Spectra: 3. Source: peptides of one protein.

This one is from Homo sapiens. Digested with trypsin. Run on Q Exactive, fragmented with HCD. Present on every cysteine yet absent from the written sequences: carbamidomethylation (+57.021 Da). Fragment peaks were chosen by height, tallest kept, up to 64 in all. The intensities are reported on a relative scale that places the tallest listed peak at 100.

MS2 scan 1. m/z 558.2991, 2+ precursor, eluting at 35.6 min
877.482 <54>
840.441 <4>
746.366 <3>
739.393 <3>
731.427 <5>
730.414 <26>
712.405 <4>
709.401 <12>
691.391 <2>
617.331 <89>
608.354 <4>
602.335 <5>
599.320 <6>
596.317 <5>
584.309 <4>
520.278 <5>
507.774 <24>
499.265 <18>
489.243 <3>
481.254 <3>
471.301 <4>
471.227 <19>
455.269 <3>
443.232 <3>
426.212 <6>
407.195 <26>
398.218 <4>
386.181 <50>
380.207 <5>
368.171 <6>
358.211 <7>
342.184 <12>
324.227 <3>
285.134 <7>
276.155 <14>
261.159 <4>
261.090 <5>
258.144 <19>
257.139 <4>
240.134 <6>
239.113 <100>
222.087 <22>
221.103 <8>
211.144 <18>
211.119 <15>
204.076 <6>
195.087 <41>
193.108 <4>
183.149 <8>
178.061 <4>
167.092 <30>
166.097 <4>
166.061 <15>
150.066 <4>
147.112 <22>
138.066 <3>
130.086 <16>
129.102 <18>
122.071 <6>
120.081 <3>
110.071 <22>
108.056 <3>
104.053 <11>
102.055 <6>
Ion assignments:
mz,ion
239.113,b2+
617.331,y5+
877.482,y7+
386.181,b3+
730.414,y6+
407.195,y3+
507.774,y8++
147.112,y1+
110.071,imm H
258.144,y2-H2O+
471.227,internal PLME
499.265,b4+
129.102,y1-H2O+
211.144,internal LP
130.086,y1-NH3+
211.119,a2+
276.155,y2+
709.401,b6+
342.184,internal PLM
104.053,imm M
221.103,b2-H2O+
183.149,internal LP-CO
285.134,internal HF
358.211,internal FLP
599.320,y5-H2O+
102.055,imm E
368.171,b3-H2O+
520.278,y4+
596.317,b5+
261.090,internal ME
840.441,b7+
257.139,internal HF-CO
261.159,internal FL
398.218,internal HFL
712.405,y6-H2O+
324.227,internal LPL
120.081,imm F
455.269,internal LPLM
481.254,b4-H2O+
691.391,b6-H2O+
Match: THFLPLMEK (confidence 99%)

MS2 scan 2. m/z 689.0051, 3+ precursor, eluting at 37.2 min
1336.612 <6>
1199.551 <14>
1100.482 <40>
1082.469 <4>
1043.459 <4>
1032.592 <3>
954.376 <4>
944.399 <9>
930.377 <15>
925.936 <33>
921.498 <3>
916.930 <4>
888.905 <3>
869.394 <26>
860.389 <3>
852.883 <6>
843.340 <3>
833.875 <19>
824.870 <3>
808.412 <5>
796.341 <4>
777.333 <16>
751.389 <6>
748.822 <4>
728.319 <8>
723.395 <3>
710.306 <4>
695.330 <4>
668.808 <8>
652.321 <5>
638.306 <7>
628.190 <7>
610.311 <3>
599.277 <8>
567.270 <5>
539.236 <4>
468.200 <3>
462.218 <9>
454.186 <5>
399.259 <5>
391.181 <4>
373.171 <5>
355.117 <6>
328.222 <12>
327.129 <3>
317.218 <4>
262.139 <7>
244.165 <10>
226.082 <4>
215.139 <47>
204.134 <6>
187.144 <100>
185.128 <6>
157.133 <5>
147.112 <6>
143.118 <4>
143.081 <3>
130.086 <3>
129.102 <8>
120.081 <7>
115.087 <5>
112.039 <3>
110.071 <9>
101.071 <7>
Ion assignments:
mz,ion
187.144,a2+
215.139,b2+
1100.482,y10+
925.936,y17++
869.394,y16++
833.875,y15++
777.333,y14++
930.377,y8+
1199.551,y11+
328.222,b3+
462.218,y4+
110.071,imm H
129.102,y1-H2O+
728.319,y6+
599.277,y5+
668.808,y12++
262.139,y2+
185.128,internal LA
1336.612,y12+
147.112,y1+
355.117,internal GCH
399.259,b4+
454.186,internal GCHV
157.133,internal LA-CO
373.171,y3-H2O+
916.930,y17-H2O++
391.181,y3+
710.306,y6-H2O+
1082.469,y10-H2O+
1043.459,y9+
748.822,y13++
130.086,y1-NH3+
468.200,internal LGCH
860.389,y16-H2O++
843.340,y7+
824.870,y15-H2O++
Match: TLLALGCHVGISDEHAEDK (confidence 99%)

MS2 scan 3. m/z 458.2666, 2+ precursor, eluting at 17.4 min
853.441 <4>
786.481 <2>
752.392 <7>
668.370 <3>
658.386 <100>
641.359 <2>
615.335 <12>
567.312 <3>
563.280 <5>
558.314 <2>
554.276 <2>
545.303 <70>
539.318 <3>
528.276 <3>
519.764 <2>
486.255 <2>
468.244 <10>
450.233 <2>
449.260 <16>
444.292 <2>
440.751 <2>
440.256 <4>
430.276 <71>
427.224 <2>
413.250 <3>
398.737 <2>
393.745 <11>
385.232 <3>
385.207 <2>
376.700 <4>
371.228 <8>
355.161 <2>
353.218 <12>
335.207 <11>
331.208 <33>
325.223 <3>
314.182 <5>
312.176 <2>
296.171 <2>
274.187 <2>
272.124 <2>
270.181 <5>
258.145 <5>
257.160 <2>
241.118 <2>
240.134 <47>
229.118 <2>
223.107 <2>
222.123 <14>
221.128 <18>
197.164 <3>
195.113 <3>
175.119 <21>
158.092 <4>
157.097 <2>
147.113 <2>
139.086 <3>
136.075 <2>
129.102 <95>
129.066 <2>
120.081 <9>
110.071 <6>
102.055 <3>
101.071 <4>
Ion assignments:
mz,ion
658.386,y6+
129.102,internal VG-CO
430.276,y4+
545.303,y5+
240.134,b2-H2O+
331.208,y3+
175.119,y1+
449.260,precursor-H2O++
353.218,b3-H2O+
393.745,y7++
468.244,b4-H2O+
371.228,b3+
314.182,y3-NH3+
258.145,b2+
158.092,y1-NH3+
413.250,y4-NH3+
385.232,y7-NH3++
528.276,y5-NH3+
102.055,a1+
567.312,b5-H2O+
241.118,b2-NH3+
257.160,y2-NH3+
274.187,y2+
385.207,internal LDVG
786.481,y7+
641.359,y6-NH3+
272.124,internal DVG
157.097,internal VG
486.255,b4+
229.118,internal LD
Match: EKLDVGVR (confidence 99%)
Looks chimeric with: TFSGQTHGFVHR (3+, m/z 458.56): y2+ 312.176, y4+ 558.314, y5+ 615.335, y6+ 752.392, y7+ 853.441

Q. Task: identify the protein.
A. Ryanodine receptor 2 (RYR2, Q92736).